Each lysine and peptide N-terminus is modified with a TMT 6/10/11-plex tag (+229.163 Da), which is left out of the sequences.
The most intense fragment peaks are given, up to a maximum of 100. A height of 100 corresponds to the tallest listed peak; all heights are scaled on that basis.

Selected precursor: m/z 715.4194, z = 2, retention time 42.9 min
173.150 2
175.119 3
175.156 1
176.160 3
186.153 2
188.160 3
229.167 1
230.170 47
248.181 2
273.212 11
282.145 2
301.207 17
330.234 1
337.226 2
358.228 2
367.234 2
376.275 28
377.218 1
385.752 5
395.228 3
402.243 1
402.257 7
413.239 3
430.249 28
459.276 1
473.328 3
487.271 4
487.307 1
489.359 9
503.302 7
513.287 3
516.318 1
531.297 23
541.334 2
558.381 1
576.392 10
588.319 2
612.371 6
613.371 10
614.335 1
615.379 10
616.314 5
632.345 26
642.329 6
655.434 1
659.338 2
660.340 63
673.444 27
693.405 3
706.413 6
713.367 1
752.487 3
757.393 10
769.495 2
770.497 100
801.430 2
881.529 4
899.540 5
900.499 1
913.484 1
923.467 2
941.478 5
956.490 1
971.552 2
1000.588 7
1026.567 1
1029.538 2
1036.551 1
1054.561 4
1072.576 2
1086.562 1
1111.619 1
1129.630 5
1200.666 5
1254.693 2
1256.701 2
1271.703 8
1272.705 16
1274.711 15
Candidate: AETEPPSLK
Reliability: 99%
Elemental formula: C58[13C]8H110N12[15N]2O20 | Error: +0.9 ppm | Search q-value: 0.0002 | From protein: GH10249p (Vmat, Q8IH57) | Protein's organism: Drosophila melanogaster | Measured neutral mass: 1428.824 Da
Annotated peaks: 230.17 -> intact tag | 273.21 -> a_1 | 282.15 -> int(PPS) | 301.21 -> b_1 | 337.23 -> y_4++ | 376.28 -> y_1 | 385.75 -> y_5++ | 395.23 -> int(PPSL) | 402.26 -> a_2 | 430.25 -> b_2 | 489.36 -> y_2 | 503.30 -> a_3 | 513.29 -> b_3-H2O | 531.30 -> b_3 | 558.38 -> y_3-H2O | 576.39 -> y_3 | 632.35 -> a_4 | 642.33 -> b_4-H2O | 655.43 -> y_4-H2O | 660.34 -> b_4 | 673.44 -> y_4 | 706.41 -> precursor-H2O++ | 752.49 -> y_5-H2O | 757.39 -> b_5 | 770.50 -> y_5 | 881.53 -> y_6-H2O | 899.54 -> y_6 | 913.48 -> a_7 | 923.47 -> b_7-H2O | 941.48 -> b_7 | 1000.59 -> y_7 | 1026.57 -> a_8 | 1036.55 -> b_8-H2O | 1054.56 -> b_8 | 1111.62 -> y_8-H2O | 1129.63 -> y_8

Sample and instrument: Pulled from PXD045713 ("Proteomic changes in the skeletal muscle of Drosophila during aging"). The sample material stems from Drosophila melanogaster. Digestion protease: trypsin. The measurements used Orbitrap Fusion as the mass spectrometer and HCD for fragmentation.